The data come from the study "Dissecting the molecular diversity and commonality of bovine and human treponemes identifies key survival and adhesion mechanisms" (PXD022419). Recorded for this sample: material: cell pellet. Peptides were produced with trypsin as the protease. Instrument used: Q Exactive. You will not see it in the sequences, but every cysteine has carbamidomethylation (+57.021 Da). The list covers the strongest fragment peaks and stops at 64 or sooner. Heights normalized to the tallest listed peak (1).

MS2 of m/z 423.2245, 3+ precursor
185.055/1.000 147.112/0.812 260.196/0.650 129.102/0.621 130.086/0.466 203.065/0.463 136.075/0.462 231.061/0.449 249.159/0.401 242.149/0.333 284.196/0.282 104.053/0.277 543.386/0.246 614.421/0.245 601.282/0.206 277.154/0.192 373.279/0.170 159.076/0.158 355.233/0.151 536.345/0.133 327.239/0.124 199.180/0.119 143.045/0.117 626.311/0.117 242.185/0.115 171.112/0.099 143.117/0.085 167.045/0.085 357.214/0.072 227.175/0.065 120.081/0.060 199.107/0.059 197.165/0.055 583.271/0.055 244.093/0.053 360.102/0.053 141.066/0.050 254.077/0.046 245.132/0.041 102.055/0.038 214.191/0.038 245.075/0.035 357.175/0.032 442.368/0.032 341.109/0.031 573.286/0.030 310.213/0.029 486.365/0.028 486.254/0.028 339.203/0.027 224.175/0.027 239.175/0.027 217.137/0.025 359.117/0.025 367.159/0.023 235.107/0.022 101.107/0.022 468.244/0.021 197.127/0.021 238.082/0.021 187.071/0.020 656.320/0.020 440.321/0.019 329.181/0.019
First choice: KLDEDMLYIK 0.95
Modifications: none; Mass error: -1.0 ppm; Intensity explained: 42%; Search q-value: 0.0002; Source protein: Large ribosomal subunit protein uL22 (rplV, A0AA87NNP3); Residues: 71-80; Observed mass: 1266.652 Da; Residues whose order the peaks leave open: K1-L2, L7-Y8
Assigned peaks:
- a1, 101.107
- immonium E, 102.055
- immonium M, 104.053
- y1-H2O, 129.102
- y1-NH3, 130.086
- immonium Y, 136.075
- y1, 147.112
- a2, 214.191
- b2-H2O, 224.175
- b2, 242.185
- y2, 260.196
- b3-H2O, 339.203
- b3, 357.214
- DED internal, 360.102
- b4-H2O, 468.244
- b4, 486.254
- y4, 536.345
- a5, 573.286
- b5-H2O, 583.271
- b5, 601.282
Probable co-eluting peptide: DDAGLLLK, 2+, precursor 422.74. Ions: b2 231.061, b4 359.117, y3 373.279, y4 486.365, y5 543.386, y6 614.421